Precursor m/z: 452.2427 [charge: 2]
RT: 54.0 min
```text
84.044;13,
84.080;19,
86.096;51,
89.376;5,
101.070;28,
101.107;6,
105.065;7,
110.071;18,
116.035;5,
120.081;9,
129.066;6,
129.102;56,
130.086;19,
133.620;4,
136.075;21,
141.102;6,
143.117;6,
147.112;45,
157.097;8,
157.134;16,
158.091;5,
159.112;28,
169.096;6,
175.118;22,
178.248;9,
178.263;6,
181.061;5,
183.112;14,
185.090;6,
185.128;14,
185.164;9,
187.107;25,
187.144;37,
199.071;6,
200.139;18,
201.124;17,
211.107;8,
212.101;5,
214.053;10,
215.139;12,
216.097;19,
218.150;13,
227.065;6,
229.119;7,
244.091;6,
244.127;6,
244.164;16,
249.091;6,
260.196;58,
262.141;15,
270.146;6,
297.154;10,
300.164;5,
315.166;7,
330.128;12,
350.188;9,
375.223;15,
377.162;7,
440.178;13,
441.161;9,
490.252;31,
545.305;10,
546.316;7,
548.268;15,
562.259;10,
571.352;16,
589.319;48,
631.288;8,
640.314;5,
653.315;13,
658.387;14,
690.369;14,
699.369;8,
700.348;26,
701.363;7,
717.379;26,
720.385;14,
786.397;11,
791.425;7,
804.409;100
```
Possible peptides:
1) VSQVDDLK - firm
Elemental formula: C38H66N10O15; Calculated monoisotopic mass: 902.4709 Da; Intensity explained: 56%; Backbone bonds with an ion: 7 of 7; Precursor neutral mass: 902.471 Da
Peak identities: 804.409 (y7), 260.196 (y2), 129.102 (y1-H2O), 86.096 (immonium L/I), 589.319 (y5), 147.112 (y1), 490.252 (y4), 159.112 (a2), 101.070 (immonium Q), 700.348 (y6-NH3), 717.379 (y6), 187.107 (b2), 216.097 (int. SQ), 84.080 (immonium K-NH3), 130.086 (y1-NH3), 201.124 (int. DL-CO), 375.223 (y3), 84.044 (immonium Q-NH3), 330.128 (int. VDD), 786.397 (y7-H2O), 297.154 (b3-H2O), 350.188 (y6-H2O(2+)), 699.369 (y6-H2O), 229.119 (int. DL), 315.166 (b3), 101.107 (immonium K), 169.096 (b2-H2O)

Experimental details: Recorded for this sample: organism: Saccharomyces cerevisiae. Digestion of the proteins employed trypsin. Precursors were fragmented using HCD.